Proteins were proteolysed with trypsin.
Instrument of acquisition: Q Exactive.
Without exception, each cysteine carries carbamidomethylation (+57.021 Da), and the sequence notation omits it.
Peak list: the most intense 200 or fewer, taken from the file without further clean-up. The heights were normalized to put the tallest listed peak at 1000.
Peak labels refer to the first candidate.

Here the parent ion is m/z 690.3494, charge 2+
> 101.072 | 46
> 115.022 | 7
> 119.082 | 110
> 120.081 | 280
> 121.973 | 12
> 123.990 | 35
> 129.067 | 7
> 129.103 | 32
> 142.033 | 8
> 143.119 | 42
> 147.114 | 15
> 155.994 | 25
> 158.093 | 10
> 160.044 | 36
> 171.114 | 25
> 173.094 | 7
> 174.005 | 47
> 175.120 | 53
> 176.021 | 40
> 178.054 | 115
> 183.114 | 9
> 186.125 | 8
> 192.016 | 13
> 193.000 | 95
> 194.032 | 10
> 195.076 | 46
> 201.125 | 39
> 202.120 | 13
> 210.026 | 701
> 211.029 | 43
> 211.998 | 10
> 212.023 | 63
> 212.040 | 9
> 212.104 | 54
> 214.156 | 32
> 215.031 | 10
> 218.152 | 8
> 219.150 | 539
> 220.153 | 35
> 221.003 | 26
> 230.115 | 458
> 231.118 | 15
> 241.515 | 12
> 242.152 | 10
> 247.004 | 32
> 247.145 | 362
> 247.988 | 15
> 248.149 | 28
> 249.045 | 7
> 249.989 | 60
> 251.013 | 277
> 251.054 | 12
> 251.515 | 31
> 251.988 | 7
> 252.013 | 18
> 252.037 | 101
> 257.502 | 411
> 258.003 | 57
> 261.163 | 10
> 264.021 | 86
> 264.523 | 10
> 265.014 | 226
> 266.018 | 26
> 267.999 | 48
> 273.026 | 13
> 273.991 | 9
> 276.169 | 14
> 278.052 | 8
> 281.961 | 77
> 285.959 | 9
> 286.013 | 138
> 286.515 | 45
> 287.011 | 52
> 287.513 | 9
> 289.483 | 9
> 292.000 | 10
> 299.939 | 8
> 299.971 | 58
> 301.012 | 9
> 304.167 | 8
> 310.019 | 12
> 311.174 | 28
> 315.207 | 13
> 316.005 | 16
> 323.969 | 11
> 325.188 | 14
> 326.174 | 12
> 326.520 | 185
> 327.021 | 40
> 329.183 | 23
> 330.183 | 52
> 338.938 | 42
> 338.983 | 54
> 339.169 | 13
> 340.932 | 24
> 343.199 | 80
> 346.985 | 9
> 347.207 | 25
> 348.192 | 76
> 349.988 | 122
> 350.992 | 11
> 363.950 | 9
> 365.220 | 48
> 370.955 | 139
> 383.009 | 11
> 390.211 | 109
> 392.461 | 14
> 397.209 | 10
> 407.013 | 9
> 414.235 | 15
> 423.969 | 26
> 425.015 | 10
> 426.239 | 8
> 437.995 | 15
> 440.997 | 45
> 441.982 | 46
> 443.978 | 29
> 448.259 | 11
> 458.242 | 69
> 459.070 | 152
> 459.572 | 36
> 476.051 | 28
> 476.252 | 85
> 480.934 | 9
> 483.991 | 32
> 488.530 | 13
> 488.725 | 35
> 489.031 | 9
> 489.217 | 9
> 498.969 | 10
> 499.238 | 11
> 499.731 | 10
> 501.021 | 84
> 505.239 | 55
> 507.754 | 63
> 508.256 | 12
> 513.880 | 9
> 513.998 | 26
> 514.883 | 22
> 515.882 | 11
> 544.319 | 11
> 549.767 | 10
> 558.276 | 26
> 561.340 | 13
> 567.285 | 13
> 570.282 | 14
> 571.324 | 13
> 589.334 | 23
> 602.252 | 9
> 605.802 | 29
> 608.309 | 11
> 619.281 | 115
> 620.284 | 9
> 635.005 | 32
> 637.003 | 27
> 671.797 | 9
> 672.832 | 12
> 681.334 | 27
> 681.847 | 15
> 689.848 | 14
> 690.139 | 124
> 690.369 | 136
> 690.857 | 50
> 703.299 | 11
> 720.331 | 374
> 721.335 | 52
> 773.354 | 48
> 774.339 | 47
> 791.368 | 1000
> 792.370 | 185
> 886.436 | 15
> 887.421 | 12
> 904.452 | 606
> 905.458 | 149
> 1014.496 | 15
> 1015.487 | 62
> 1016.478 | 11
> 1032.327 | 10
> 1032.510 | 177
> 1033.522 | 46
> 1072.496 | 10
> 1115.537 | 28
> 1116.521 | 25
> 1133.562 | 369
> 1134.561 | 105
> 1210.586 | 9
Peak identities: 175.12: y1 | 276.17: y2 | 390.21: y3 | 505.24: y4 | 619.28: y5 | 720.33: y6 | 791.37: y7 | 904.45: y8 | 1032.51: y9 | 1133.56: y10 | 567.29: y10^2 | 247.15: b2 | 348.19: b3 | 476.25: b4 | 589.33: b5 | 158.09: y1-17 | 602.25: y5-17 | 703.30: y6-17 | 773.35: y7-18 | 774.34: y7-17 | 886.44: y8-18 | 887.42: y8-17 | 1014.50: y9-18 | 1015.49: y9-17 | 507.75: y9-18^2 | 558.28: y10-18^2 | 608.31: y11-17^2 | 330.18: b3-18 | 458.24: b4-18 | 571.32: b5-18 | 219.15: a2 | 448.26: a4 | 561.34: a5 | 173.09: internal AT | 183.11: internal VT-18 | 201.13: internal VT | 202.12: internal TQ-28 | 212.10: internal TQ-18 | 214.16: internal QI-28 | 230.12: internal TQ | 242.15: internal QI | 311.17: internal VTQ-18 | 325.19: internal TQI-18 | 329.18: internal VTQ | 343.20: internal TQI | 414.24: internal TQIA | 101.07: imm Q | 120.08: imm F | 220.15: a2 M+1 | 231.12: internal TQ M+1 | 248.15: b2 M+1 | 508.26: y9-18^2 M+1 | 620.28: y5 M+1 | 721.34: y6 M+1 | 792.37: y7 M+1 | 905.46: y8 M+1 | 1033.52: y9 M+1 | 1134.56: y10 M+1
Peptide call: FVTQIATNDNTR, 99%
Modifications: none
Elemental formula: C58H94N18O21
Share of listed intensity explained: 52%
Order not fixed by the main ion series: F1-V2